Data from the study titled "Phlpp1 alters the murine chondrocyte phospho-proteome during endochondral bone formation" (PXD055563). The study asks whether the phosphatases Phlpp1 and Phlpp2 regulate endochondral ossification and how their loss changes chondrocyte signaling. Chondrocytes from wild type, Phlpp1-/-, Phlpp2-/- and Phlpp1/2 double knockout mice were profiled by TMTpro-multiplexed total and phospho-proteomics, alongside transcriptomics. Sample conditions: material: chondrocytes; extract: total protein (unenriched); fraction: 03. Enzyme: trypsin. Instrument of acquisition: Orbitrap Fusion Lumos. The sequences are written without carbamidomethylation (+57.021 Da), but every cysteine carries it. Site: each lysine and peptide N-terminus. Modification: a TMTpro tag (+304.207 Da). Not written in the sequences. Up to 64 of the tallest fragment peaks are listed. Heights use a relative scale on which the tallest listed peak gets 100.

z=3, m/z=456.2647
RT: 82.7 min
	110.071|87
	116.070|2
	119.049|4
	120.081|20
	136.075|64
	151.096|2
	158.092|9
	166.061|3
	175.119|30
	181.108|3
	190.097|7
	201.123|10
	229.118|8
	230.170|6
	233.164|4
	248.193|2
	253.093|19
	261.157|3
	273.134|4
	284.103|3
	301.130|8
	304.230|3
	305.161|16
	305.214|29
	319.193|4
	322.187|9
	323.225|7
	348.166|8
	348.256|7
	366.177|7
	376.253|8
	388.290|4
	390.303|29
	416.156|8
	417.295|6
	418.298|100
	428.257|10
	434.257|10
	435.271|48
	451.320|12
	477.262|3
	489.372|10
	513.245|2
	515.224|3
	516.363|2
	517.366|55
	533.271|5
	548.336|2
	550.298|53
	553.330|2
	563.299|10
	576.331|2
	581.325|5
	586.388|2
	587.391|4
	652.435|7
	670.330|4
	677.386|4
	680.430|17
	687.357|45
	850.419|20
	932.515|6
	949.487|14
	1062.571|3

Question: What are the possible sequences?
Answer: LVYHDLFR - almost certain, 99%

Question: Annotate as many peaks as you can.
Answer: 175.119 [y1], 322.187 [y2], 435.271 [y3], 550.298 [y4], 687.357 [y5], 850.419 [y6], 949.487 [y7], 418.298 [b1], 517.366 [b2], 680.430 [b3], 932.515 [b5], 158.092 [y1-NH3], 305.161 [y2-NH3], 533.271 [y4-NH3], 670.330 [y5-NH3], 390.303 [a1], 489.372 [a2], 652.435 [a3], 201.123 [internal-DL-CO], 229.118 [internal-DL], 253.093 [internal-HD], 273.134 [internal-YH-CO], 301.130 [internal-YH], 366.177 [internal-HDL], 416.156 [internal-YHD], 513.245 [internal-HDLF], 515.224 [internal-VYHD], 110.071 [imm. H], 120.081 [imm. F], 136.075 [imm. Y], 305.214 [cleaved tag]

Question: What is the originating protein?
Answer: Elongator complex protein 5 (Elp5, Q99L85), residues 64 to 71.